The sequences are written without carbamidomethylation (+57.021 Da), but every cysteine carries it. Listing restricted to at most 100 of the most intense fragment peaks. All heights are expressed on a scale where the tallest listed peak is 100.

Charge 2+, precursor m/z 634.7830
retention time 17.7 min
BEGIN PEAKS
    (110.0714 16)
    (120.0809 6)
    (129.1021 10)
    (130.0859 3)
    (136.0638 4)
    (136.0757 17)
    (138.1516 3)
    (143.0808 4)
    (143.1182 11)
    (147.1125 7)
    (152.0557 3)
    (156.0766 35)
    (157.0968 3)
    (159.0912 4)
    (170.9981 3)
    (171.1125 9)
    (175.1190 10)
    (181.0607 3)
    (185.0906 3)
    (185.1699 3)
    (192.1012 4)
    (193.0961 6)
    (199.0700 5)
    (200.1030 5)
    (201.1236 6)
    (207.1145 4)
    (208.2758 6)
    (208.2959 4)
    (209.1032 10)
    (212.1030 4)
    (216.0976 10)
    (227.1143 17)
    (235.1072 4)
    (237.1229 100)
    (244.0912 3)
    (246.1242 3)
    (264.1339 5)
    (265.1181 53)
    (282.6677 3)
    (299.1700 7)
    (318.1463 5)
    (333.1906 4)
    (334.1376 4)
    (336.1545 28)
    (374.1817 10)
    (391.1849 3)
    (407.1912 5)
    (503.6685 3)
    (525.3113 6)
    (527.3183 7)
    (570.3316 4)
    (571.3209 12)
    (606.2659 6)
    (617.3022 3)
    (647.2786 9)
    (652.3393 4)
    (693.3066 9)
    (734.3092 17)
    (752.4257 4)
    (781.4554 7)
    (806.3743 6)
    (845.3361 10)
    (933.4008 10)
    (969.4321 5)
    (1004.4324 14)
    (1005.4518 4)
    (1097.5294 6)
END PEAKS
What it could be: {"TYAAQSGSEFAH": "very high"}
PTMs: none
Mass error: +3.6 ppm
Share of listed intensity explained: 63%
Backbone bonds with an ion: 8 of 11
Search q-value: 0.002
Observed mass: 1267.551 Da
Cleavage: one end was not made by the enzyme
Interpreted peaks: imm H = 110.0714, imm F = 120.0809, imm Y = 136.0757, AA internal = 143.0808, y1 = 156.0766, AQ internal = 200.1030, YA-CO internal = 207.1145, y2-H2O = 209.1032, QS internal = 216.0976, y2 = 227.1143, YA internal = 235.1072, a2 = 237.1229, b2 = 265.1181, b3-H2O = 318.1463, b3 = 336.1545, y3 = 374.1817, b4 = 407.1912, y6 = 647.2786, y7 = 734.3092, y8-NH3 = 845.3361, y9 = 933.4008, y10 = 1004.4324

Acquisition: Proteins were cut into peptides with trypsin. Which instrument and fragmentation? Q Exactive and HCD.